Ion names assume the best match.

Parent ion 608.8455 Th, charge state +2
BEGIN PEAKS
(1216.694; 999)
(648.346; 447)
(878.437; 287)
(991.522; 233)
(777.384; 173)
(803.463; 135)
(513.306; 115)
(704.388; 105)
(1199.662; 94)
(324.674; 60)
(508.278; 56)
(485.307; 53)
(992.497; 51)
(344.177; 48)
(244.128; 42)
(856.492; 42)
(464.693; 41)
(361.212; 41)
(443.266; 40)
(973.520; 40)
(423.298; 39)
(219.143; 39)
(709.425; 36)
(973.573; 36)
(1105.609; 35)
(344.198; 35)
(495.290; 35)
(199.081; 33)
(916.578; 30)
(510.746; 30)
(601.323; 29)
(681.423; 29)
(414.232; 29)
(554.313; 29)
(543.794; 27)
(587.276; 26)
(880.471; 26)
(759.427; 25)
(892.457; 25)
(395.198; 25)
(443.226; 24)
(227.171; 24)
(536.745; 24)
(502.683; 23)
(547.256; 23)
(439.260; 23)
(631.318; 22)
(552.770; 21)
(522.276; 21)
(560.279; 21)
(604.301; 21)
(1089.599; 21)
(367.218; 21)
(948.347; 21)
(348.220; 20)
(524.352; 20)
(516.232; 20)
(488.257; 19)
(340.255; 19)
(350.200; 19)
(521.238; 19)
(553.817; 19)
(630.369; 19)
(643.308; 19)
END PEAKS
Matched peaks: y3 +VDK (361.212), y4 +F (508.278), y6 +PV (704.388), y7 +V (803.463), y9 +GL (973.573), b2 +KD (244.128), b4 +GL (414.232), b5 +V (513.306), b7 +PV (709.425), b8 +F (856.492), y3-NH3 (344.177), b5-H2O (495.290), a5 (485.307), precursor (1216.694)
Interpretation: KDGLVPVFVDK, probability 0.99
PTMs: none | Monoisotopic mass: 1215.6863 Da | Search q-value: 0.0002 | Order taken from the database: K1-D2, G3-L4, P6-V7, V9-K11

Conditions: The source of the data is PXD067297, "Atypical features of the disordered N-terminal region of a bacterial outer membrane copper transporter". Source species: Caulobacter vibrioides NA1000. For digestion, trypsin was used. Measured on timsTOF Pro.